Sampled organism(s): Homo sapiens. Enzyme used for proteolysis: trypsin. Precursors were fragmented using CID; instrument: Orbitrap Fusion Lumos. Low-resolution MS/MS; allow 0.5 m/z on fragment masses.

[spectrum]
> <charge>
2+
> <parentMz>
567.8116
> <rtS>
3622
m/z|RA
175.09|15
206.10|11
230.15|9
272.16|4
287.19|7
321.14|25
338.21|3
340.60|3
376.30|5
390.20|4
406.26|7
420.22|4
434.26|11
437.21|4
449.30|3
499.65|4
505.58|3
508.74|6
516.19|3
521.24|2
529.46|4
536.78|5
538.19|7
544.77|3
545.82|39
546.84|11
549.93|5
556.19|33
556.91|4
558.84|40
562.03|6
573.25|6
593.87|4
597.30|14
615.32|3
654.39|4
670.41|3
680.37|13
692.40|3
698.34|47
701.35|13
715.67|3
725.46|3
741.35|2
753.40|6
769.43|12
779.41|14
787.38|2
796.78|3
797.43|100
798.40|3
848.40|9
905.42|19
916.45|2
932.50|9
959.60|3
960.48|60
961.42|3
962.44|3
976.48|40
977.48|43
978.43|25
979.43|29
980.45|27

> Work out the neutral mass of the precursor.
1133.609 Da, the result of (m/z minus 1.00728) times 2.

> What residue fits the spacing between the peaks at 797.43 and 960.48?
The gap equals 163.05 and corresponds to tyrosine (Y), which has a residue mass of 163.06.

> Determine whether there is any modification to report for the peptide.
Yes. The peptide carries the following: a TMT 6/10/11-plex tag on the N-terminus.

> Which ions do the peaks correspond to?
| m/z | ion |
|---|---|
| 797.43 | b5 |
| 960.48 | b6 |
| 698.34 | b4 |
| 558.84 | precursor-18^2+ |
| 321.14 | y2-17 |
| 175.09 | y1 |
| 779.41 | b5-18 |
| 597.30 | b3 |
| 701.35 | y5 |
| 680.37 | b4-18 |
| 769.43 | a5 |
| 434.26 | b2 |
| 848.40 | y6 |
| 932.50 | a6 |
| 406.26 | a2 |
| 538.19 | y4 |
| 287.19 | b1 |
| 420.22 | y3-17 |
| 437.21 | y3 |
| 338.21 | y2 |
| 961.42 | b6 isotope |
| 798.40 | b5 isotope |
| 521.24 | y4-17 |

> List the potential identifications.
[+229.1629]-GFYTVYR
ID confidence: 99%

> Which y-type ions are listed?
y1, y2, y3, y4, y5 and y6.

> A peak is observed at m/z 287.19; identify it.
Identity of m/z 287.19: b1 - the first residue (G), charge 1+.

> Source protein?
DnaJ homolog subfamily C member 21 (DNAJC21, Q5F1R6), residues 106 to 112.

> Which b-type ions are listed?
b1, b2, b3, b4, b5 and b6.